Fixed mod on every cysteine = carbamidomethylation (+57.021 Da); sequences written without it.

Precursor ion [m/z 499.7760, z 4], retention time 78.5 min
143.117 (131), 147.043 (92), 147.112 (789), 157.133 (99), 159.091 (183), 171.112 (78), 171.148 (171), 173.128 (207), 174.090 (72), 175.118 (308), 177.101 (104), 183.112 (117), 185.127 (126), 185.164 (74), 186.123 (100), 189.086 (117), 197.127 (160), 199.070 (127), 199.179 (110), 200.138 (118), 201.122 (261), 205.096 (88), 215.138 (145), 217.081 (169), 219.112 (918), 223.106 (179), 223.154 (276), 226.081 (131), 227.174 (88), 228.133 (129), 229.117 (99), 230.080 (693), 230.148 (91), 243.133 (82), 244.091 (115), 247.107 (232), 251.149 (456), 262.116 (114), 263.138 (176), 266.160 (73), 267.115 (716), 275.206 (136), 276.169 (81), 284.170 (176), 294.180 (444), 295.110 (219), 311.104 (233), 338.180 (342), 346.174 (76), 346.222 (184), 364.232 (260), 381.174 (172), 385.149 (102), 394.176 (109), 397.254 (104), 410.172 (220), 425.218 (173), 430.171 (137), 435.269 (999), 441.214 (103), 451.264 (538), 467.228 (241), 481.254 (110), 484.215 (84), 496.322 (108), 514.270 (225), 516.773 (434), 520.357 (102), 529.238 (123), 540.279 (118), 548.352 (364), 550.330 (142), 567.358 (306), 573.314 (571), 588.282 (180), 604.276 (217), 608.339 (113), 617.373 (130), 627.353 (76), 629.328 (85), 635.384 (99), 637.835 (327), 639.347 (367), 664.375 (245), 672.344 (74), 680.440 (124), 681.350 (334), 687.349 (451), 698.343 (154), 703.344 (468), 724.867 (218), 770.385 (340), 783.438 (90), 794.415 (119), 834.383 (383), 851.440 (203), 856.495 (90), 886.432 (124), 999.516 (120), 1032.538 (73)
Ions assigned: 147.112 (y1); 275.206 (y2); 481.254 (y8^2); 1032.538 (y9); 516.773 (y9^2); 573.314 (y10^2); 637.835 (y11^2); 681.350 (y12^2); 724.867 (y13^2); 251.149 (b2); 364.232 (b3); 435.269 (b4); 548.352 (b5); 635.384 (b6); 629.328 (y11-NH3^2); 672.344 (y12-H2O^2); 346.222 (b3-H2O); 617.373 (b6-H2O); 223.154 (a2); 520.357 (a5)
Putative peptide: HLLALSSELANARDETKK
Estimated confidence: 0.99
Mods: none
Formula: C85H146N26O29
Error: -0.0 ppm
Share of listed intensity explained: 28%
Bonds covered: 11 of 17
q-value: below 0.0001
Protein match: Moesin a (MSN, A0A671WQX7)
Location: 539-556
Measured neutral mass: 1995.075 Da
Stretches of unproven order: H1-L2, N11-T16
Probable co-eluting peptide: YMVYM[+15.9949]FK (2+, m/z 499.23): 294.180 (y2); 295.110 (b2); 394.176 (b3); 441.214 (y3); 604.276 (y4); 703.344 (y5); 834.383 (y6)

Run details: Source organism: Sparus aurata. Sample conditions: material: skin mucus; treatment: hypoxia. The proteins had been digested by trypsin. The instrument used was Q Exactive.